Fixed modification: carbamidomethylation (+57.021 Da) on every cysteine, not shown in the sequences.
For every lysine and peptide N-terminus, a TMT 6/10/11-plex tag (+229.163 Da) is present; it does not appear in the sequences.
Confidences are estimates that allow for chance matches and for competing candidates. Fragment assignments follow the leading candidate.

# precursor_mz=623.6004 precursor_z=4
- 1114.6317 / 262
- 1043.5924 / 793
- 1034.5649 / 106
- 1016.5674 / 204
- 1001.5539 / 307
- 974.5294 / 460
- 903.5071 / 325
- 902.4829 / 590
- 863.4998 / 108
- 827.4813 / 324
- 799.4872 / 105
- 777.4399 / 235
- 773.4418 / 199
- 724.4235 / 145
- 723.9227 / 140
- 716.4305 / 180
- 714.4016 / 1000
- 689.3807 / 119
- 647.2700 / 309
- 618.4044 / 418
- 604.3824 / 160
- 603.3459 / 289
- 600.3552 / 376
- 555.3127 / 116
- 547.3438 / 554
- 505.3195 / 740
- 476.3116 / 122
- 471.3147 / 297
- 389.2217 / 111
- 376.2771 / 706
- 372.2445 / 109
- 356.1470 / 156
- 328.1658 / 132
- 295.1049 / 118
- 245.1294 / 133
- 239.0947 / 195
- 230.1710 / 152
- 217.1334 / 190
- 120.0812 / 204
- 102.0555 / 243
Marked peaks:
376.2771: y1
505.3195: y2
618.4044: y3
689.3807: y10^2
476.3116: b2
547.3438: b3
773.4418: b5
902.4829: b6
1001.5539: b7
1114.6317: b8
356.1470: int PEE
647.2700: int PFTEGD
102.0555: immonium E
120.0812: immonium F
230.1710: intact tag
Best match: FVAPEEVLPFTEGDILEK (0.99)
Modifications: only the fixed ones
Elemental formula: C111[13C]8H185N21[15N]2O34
Calculated monoisotopic mass: 2490.3663 Da
Error: +2.5 ppm
Bonds covered: 9 of 17
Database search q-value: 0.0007
Protein: Translation initiation factor eIF2B subunit beta (Eif2b2, Q62818)
Observed mass: 2490.372 Da
Order taken from the database: F1-V2, P4-E5, P9-I15

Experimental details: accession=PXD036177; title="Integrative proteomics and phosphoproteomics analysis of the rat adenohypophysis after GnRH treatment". The sample was prepared from Rattus norvegicus. The sample: material: adenohypophysis; multiplexed conditions: negative control and GnRH (gonadorelin) treated. Enzymatic digestion was performed using trypsin. Fragmentation by HCD; spectra measured on Q Exactive HF.